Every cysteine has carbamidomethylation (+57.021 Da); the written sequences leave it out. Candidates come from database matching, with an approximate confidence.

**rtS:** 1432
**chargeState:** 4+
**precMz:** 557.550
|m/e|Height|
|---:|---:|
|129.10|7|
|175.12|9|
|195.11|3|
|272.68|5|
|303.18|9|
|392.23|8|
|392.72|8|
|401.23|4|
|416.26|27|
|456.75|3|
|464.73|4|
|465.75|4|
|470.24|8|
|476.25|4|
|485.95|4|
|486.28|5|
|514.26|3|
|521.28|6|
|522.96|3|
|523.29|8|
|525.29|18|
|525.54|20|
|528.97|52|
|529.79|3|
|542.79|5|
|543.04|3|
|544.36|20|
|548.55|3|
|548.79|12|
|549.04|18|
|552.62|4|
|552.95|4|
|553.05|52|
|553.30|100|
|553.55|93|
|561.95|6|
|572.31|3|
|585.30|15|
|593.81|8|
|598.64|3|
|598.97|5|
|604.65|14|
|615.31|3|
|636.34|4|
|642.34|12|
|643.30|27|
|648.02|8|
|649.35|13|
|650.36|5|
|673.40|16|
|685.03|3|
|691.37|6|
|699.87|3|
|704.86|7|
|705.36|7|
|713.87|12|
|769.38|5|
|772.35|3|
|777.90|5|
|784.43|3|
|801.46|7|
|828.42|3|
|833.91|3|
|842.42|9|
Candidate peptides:
1) KRMSPKPELTEEQKQEIR, probability 90%
Intensity explained: 50% | Bonds covered: 5 of 17 | Observed mass: 2226.171 Da | Order taken from the database: K1-M3, S4-E11, K14-I17
Matched peaks:
| m/z | ion |
|---|---|
| 175.12 | y1 |
| 673.40 | y5 |
| 801.46 | y6 |
| 401.23 | y6^2+ |
| 465.75 | y7^2+ |
| 604.65 | y15^3+ |
| 649.35 | b11^2+ |
| 713.87 | b12^2+ |
| 476.25 | b12^3+ |
| 777.90 | b13^2+ |
| 685.03 | b17^3+ |
| 784.43 | y6-NH3 |
| 392.23 | y6-H2O^2+ |
| 392.72 | y6-NH3^2+ |
| 456.75 | y7-H2O^2+ |
| 704.86 | b12-H2O^2+ |
| 705.36 | b12-NH3^2+ |
| 769.38 | b13-NH3^2+ |
| 553.05 | precursor-H2O^4+ |
| 553.30 | precursor-NH3^4+ |
| 514.26 | int EQKQ |
| 553.55 | precursor-NH3^4+ 13C |

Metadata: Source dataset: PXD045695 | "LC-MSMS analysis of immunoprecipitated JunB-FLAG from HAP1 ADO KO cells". The sample originates from Homo sapiens. Sample conditions: strain: HAP1; material: cells; genotype: ADO knockout, transfected with JUNB-FLAG plasmid; health: chronic myelogenous leukemia derived cell line; treatment: non-targeting control siRNA; dose: 25 nM siRNA; medium: IMDM; extract: JUNB-FLAG immunoprecipitation (Flag-Trap), Arg-C digest. Acquisition: HCD on Orbitrap Eclipse.